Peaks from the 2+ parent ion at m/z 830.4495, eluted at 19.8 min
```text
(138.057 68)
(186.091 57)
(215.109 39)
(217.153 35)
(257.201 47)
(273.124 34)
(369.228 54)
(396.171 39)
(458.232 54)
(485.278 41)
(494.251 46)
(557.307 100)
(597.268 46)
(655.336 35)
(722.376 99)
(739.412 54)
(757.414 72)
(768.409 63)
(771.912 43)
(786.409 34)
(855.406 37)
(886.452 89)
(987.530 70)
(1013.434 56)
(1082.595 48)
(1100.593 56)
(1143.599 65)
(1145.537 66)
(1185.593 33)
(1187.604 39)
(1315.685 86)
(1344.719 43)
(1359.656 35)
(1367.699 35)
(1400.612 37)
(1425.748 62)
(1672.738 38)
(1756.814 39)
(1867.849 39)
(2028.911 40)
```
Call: SNGKAVTVETLSGQAVV
Confidence: 99%
Other possibilities: none found
Error: +0.3 ppm | Intensity explained: 42% | Bond coverage: 9 of 16 | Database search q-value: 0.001 | Source protein: Low-density lipoprotein receptor-related protein 10 (LRP10, Q7Z4F1) | Location: 269-285 | Protein's organism: Homo sapiens | Stretches of unproven order: S1-A5, T7-V8, G13-A15
Ions assigned: y2+ +VV (217.153), b5+ (458.232), b6+ +V (557.307), b8+ +TV (757.414), b9+ +E (886.452), b10+ +T (987.530), b10++ (494.251), b11+ +L (1100.593), b12+ +S (1187.604), b15++ +GQA (722.376), b16++ +V (771.912), b8-H2O+ (739.412), b11-H2O+ (1082.595), b15-H2O+ (1425.748)

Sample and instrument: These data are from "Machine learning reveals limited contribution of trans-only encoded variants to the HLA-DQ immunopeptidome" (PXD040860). organism=Homo sapiens. The sample: run type: fraction series; strain: IHW09052; material: HLA-homozygous B lymphoblastoid cells; medium: RPMI with 15% fetal bovine serum and sodium pyruvate; extract: HLA-DQ-bound peptides (SPVL3 antibody affinity eluate); fraction: RP-HPLC fraction 21. Enzyme field: none; sample not digested. Mass spectrometer: TripleTOF 5600.